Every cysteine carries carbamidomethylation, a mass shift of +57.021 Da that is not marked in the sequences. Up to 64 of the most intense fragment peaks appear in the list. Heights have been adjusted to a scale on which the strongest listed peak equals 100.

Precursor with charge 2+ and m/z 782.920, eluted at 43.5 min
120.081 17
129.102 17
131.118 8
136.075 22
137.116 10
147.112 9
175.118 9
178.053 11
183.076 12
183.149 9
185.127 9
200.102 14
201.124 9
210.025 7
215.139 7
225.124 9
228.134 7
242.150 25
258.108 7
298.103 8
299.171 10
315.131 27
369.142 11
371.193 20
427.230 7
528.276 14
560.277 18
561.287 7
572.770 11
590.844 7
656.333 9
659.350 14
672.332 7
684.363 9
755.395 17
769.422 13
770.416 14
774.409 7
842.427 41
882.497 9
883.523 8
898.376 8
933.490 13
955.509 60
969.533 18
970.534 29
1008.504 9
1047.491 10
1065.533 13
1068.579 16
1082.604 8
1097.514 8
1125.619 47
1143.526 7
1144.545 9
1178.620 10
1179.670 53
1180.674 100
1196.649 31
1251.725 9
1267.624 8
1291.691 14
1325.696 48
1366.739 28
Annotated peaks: {"y1 +R(+10)": 185.127, "y2 +G": 242.150, "y3 +G": 299.171, "y4 +Q": 427.230, "y5 +T": 528.276, "y6 +Q": 656.333, "y7 +L": 769.422, "y8 +L": 882.497, "y9 +S": 969.533, "y10 +L": 1082.604, "y11 +P": 1179.670, "b2 +AQ": 200.102, "b3 +D": 315.131, "y2-NH3": 225.124, "b2-NH3": 183.076, "b3-NH3": 298.103, "b4-NH3": 369.142, "precursor-NH3^2": 774.409}
Peptide: AQDAPLSLLQTQGGR(+10) (0.99)
Elemental formula: C59[13C]6H111N17[15N]4O23 | Theoretical neutral mass: 1563.8244 Da | Matched intensity: 25% | Backbone bonds with an ion: 13 of 14 | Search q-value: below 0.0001 | Taxon: Homo sapiens | Measured neutral mass: 1563.825 Da | Order not shown by the fragments: A1-Q2

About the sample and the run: Sampled organism(s): Homo sapiens. Sample details: strain: PC-3; material: cells; extract: streptavidin pull-down of APEX-biotinylated proteins; silac mix: light empty-vector APEX control and heavy APEX-G3BP1. Digestion enzyme: trypsin. These are HCD spectra acquired on Orbitrap Fusion Lumos.